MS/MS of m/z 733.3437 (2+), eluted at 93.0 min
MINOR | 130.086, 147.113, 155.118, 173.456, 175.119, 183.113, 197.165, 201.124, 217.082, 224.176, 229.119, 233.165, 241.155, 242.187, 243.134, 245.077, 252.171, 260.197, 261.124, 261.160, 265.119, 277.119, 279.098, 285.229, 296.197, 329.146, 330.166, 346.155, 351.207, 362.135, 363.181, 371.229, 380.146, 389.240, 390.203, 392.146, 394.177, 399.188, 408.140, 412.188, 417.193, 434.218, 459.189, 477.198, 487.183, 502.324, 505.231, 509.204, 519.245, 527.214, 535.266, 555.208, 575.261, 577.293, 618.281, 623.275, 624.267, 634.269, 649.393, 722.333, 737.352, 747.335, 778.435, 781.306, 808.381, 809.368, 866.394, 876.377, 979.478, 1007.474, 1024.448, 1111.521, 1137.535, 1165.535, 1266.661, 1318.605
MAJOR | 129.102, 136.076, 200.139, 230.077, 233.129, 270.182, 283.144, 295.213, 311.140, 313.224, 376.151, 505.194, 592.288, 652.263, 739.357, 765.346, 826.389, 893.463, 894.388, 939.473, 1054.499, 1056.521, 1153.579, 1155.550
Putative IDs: {"FYTDLSFGTAGMR": "99%"}
Monoisotopic mass: 1464.6708 Da | Intensity explained: 35% | Cleavages seen: 11 of 12 | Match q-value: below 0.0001 | Measured neutral mass: 1464.673 Da
What each peak is: 136.08: imm Y, 175.12: y1, 283.14: a2, 311.14: b2, 330.17: internal TDL, 346.16: y3-NH3, 362.14: internal YTD-H2O, 363.18: y3, 380.15: internal YTD, 394.18: b3-H2O, 412.19: b3, 417.19: y4-NH3, 434.22: y4, 509.20: b4-H2O, 519.25: y10-NH3^2, 527.21: b4, 535.27: y5, 575.26: y6-NH3, 592.29: y6, 722.33: y7-NH3, 739.36: y7, 808.38: y8-H2O, 809.37: y8-NH3, 826.39: y8, 939.47: y9, 1054.50: y10, 1137.54: y11-H2O, 1155.55: y11, 1318.61: y12
Likely co-fragmented peptide: AKIPYDEFLEIK, charge 2, m/z 733.40; its peaks: 147.11: y1, 200.14: b2, 260.20: y2, 313.22: b3, 389.24: y3, 502.32: y4, 649.39: y5, 778.44: y6, 893.46: y7, 1056.52: y8, 1153.58: y9, 1266.66: y10

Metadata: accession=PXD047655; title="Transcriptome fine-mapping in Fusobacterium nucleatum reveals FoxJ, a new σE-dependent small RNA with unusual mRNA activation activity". The sample was taken from Fusobacterium nucleatum subsp. nucleatum ATCC 23726. The sample: strain: ATCC 23726; material: cells; genome: NZ_CP028109.1. Digestion: trypsin. Mass spectrometer Orbitrap Fusion, fragmentation HCD.